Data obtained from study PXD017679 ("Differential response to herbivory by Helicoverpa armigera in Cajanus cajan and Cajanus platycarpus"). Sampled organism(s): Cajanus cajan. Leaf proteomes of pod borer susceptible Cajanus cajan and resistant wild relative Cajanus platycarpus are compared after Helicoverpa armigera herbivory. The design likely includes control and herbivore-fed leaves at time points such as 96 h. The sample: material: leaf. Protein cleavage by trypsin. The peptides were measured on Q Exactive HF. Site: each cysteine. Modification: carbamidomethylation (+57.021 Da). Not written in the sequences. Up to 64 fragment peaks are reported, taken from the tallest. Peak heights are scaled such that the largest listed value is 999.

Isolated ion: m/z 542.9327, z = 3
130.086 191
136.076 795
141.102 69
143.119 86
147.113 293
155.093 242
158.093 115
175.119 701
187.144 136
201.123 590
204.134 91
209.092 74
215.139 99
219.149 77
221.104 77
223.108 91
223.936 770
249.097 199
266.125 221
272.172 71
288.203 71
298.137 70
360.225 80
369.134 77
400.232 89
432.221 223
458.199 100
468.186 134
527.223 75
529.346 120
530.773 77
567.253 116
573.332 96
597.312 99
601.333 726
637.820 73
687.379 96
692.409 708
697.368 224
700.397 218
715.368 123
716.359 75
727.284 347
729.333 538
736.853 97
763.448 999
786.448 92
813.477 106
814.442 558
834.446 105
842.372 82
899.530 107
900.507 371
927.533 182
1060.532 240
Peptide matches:
1. HQSDVCHAYQLLR (99%)
Mods: only the fixed ones
Theoretical neutral mass: 1625.7733 Da
Error: +1.8 ppm
Explained intensity: 44%
Backbone bonds with an ion: 10 of 12
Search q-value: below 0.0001
Protein match: Vacuolar-processing enzyme (KK1_014184, A0A151SVD2)
Position in protein: 58-70
Precursor neutral mass: 1625.776 Da
Order not shown by the fragments: H1-Q2, Q10-L11
Fragment annotation:
y_1: 175.119
y_2: 288.203
y_4: 529.346
y_5: 692.409
y_6: 763.448
y_7: 900.507
y_8: 1060.532
y_8^2+: 530.773
y_10^2+: 637.820
b_2: 266.125
b_4: 468.186
b_5: 567.253
b_6: 727.284
y_1-17: 158.093
y_12-17^2+: 736.853
b_2-17: 249.097
int(CHA): 369.134
immonium Y: 136.076
Another precursor seems to contribute: YSFNGGVNVK (2+, m/z 542.77): y_1 147.113, y_3 360.225, y_6 573.332, y_7 687.379, y_8 834.446